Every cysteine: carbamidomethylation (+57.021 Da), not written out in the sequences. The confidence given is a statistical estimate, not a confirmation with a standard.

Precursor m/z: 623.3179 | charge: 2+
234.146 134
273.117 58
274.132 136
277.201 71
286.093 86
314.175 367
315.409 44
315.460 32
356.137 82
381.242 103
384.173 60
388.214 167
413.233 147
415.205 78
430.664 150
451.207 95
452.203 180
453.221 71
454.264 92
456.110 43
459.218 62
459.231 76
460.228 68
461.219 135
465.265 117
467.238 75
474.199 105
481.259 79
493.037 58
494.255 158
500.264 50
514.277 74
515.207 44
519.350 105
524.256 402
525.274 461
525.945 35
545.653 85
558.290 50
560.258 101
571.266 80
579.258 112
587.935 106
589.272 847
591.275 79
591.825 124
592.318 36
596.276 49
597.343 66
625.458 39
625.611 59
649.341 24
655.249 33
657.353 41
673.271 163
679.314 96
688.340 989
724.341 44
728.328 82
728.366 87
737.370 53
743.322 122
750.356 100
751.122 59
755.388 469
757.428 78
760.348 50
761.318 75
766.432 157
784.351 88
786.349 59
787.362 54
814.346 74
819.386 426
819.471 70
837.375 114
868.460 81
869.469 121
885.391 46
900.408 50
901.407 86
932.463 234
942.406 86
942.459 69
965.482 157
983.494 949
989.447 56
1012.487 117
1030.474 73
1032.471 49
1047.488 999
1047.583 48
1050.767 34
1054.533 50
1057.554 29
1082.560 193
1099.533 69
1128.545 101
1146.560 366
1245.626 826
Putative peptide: VVDLMVHM(+15.99)ASK
Confidence: 99%
Alternative assignments: -
Mods: oxidation on M8; Theoretical neutral mass: 1244.6257 Da; Mass error: -3.6 ppm; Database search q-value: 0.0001; Protein: Glyceraldehyde-3-phosphate dehydrogenase (GAPDH, P10096); Location: 322-332; Taxon: Bos taurus
Fragment assignments: y2+ at 234.15; b3+ at 314.18; internal HM(+15.99)A at 356.14; y4-CH4SO+ at 388.21; internal LMVH at 481.26; internal MVHM(+15.99) at 515.21; y9++ at 524.26; y5-CH4SO+ at 525.27; b5+ at 558.29; y5-H2O+ at 571.27; y5+ at 589.27; b6+ at 657.35; y6+ at 688.34; y7+ at 819.39; y8-CH4SO+ at 868.46; y8+ at 932.46; y9-CH4SO+ at 983.49; b9+ at 1012.49; y9-NH3+ at 1030.47; y9+ at 1047.49; y10-CH4SO+ at 1082.56; b10+ at 1099.53; y10-H2O+ at 1128.55; y10+ at 1146.56; prec+ at 1245.63

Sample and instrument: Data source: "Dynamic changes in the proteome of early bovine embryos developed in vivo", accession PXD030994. The sample is from Bos taurus. The sample: strain: Holstein (donor dams); material: pooled embryos; setting: developed in vivo; time: blastocyst. The peptides result from digestion with trypsin. Source instrument: timsTOF Pro.